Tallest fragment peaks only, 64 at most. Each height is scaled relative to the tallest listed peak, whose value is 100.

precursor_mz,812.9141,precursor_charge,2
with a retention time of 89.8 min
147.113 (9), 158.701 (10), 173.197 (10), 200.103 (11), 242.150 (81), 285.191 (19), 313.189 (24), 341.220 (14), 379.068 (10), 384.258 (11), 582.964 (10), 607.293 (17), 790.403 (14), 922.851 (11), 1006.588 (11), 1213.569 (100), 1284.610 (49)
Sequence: AGLVAPDETTFNYVK [strong, 90%]
Mods: none; Calculated mass: 1623.8144 Da; Precursor mass error: -0.5 ppm; Intensity explained: 66%; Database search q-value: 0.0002; Protein match: 3-isopropylmalate dehydratase large subunit (leuC, Q8XA00); Position in protein: 230-244; Residues the ladder does not order: A1-L3, P6-V14
Peak annotations:
mz,ion
1213.569,y10+
242.150,b3+
1284.610,y11+
607.293,y10++
341.220,b4+
147.113,y1+

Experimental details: Species listed for the study: Escherichia coli and Bacillus subtilis subsp. subtilis 6051-HGW. Recorded for this sample: strain: K12; material: cells; medium: M9 minimal medium with glucose; treatment: glucose-2-13C labeling; dose: 0% 13C2 glucose (natural abundance). Proteolysis: trypsin. The instrument was Q Exactive Plus, and the fragmentation method was HCD.